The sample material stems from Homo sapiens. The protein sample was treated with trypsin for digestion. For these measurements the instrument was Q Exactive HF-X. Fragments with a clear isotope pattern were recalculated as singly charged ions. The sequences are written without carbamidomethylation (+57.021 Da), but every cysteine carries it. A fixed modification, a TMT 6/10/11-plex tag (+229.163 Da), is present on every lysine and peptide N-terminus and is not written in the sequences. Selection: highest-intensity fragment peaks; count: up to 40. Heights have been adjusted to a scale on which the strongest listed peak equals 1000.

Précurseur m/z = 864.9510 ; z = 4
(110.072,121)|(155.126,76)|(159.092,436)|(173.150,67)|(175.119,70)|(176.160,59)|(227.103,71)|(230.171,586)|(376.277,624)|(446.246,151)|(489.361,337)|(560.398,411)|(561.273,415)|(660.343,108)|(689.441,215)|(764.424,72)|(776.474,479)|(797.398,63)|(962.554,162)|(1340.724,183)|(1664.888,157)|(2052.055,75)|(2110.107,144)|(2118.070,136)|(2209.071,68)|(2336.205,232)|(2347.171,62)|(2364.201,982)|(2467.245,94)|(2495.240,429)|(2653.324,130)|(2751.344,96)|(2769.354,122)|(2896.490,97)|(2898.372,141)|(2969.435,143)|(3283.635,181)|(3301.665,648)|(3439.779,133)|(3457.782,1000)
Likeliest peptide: TDDVHAKDNTRPGANSPEMWSEAIK
Assignment confidence: 0.99
Mods: only the fixed ones; Chemical formula: C140[13C]12H241N38[15N]3O48S; Monoisotopic mass: 3455.7712 Da; Precursor error: +1.1 ppm; Matched intensity: 64%; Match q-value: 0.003; Protein match: ATP-dependent RNA helicase DDX1 (DDX1, Q92499); Protein positions: 466-490; Taxon: Homo sapiens; Precursor neutral mass: 3455.775 Da
Ions assigned: 2364.201 is b18, 376.277 is y1, 230.171 is intact tag, 776.474 is y5, 159.092 is W immonium, 2495.240 is b19, 561.273 is b3, 560.398 is y3, 489.361 is y2, 2336.205 is a18, 689.441 is y4, 1340.724 is b8, 962.554 is y6, 446.246 is b2, 110.072 is H immonium, 660.343 is b4, 2751.344 is b21-17, 2467.245 is a19, 227.103 is internal PE, 797.398 is b5, 2347.171 is b18-17